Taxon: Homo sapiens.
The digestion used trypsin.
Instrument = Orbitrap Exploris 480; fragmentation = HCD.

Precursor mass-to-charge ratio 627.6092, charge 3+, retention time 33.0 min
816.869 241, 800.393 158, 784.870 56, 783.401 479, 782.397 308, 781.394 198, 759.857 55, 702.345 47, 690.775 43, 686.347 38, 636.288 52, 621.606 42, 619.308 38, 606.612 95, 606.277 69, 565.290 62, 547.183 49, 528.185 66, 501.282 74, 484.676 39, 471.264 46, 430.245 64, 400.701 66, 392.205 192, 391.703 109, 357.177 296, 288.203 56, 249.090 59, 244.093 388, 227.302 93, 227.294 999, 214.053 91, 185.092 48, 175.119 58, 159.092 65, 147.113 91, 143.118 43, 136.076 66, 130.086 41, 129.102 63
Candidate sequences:
* TM(ox)DDM(ox)GREIPSDAPWK: 90%
Formula: C78H121N21O29S2
Theoretical neutral mass: 1879.8080 Da
Share of listed intensity explained: 26%
Source protein: Amine oxidase [flavin-containing] B (MAOB, P27338)
Location: 121-136
Residues the ladder does not order: T1-M2, D3-E8, P10-D12, P14-W15
Peak labels: 129.102 [y1-H2O], 130.086 [y1-NH3], 147.113 [y1], 159.092 [Imm-W], 185.092 [b2-CH4SO], 249.090 [b2], 400.701 [y7++], 430.245 [y3], 484.676 [b8++], 501.282 [y4], 606.277 [p-CH4SO+++], 606.612 [p-CH4SO+++ isotope], 621.606 [p-H2O+++], 690.775 [b12++], 784.870 [y14-CH4SO++], 800.393 [y7], 816.869 [y14++]